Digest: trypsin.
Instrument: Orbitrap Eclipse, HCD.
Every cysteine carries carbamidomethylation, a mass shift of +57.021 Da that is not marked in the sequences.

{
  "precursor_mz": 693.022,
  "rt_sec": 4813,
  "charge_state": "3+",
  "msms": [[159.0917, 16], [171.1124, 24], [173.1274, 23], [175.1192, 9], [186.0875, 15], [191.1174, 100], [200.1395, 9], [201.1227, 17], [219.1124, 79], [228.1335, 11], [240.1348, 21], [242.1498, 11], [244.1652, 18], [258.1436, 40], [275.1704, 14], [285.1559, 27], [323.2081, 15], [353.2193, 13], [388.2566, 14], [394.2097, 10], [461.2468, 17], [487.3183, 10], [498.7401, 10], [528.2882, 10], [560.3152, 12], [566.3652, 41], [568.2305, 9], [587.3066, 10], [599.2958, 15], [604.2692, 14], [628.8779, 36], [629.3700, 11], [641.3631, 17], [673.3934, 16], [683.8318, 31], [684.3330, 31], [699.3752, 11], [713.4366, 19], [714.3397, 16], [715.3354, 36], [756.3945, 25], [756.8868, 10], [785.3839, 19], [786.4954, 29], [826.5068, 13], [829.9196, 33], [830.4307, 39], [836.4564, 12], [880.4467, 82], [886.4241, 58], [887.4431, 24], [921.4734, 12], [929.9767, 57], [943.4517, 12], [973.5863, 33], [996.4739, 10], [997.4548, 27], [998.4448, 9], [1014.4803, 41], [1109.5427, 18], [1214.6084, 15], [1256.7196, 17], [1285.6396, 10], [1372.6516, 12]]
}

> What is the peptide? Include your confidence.
AFVTFDDHDSVDKIVIQK
Confidence: 99%

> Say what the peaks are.
191.12 [a2]; 219.11 [b2]; 244.17 [y4 2+]; 258.14 [y2-NH3]; 275.17 [y2]; 388.26 [y3]; 487.32 [y4]; 568.23 [b10 2+]; 641.36 [y11 2+]; 756.39 [y13 2+]; 826.51 [y7-NH3]; 829.92 [y14 2+]; 880.45 [y15 2+]; 921.47 [y16-NH3 2+]; 929.98 [y16 2+]